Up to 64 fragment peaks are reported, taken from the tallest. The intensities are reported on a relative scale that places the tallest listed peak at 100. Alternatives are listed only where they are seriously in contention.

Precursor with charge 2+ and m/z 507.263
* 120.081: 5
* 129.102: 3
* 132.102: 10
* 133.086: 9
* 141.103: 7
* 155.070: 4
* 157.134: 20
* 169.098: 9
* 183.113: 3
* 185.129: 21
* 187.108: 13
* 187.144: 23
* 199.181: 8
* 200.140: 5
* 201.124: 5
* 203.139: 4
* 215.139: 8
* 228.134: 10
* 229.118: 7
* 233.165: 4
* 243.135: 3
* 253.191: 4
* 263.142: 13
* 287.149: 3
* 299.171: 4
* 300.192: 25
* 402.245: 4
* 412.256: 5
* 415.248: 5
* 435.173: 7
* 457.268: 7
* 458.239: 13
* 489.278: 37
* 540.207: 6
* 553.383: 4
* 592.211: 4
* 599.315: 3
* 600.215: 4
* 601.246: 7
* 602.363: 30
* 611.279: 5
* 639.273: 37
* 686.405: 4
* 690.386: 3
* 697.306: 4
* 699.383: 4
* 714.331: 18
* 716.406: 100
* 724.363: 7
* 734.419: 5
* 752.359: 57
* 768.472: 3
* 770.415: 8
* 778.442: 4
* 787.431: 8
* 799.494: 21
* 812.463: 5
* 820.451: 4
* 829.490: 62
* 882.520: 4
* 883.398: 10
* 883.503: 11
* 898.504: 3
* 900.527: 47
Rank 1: VEEENIPAL [likely] or LDGADELPAL [unlikely]
Observed mass: 1012.511 Da
Fragment annotation (first sequence):
132.102,y1
185.129,y2-H2O
201.124,a2
203.139,y2
229.118,b2
300.192,y3
601.246,b5
697.306,b6-NH3
714.331,b6

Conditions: Organism: Homo sapiens. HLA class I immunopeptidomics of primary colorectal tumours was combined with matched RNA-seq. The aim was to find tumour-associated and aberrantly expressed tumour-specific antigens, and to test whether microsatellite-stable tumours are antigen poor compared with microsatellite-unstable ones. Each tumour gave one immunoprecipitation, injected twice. Note that the peptides were measured with no protease digestion. Spectra were acquired on Orbitrap Ascend.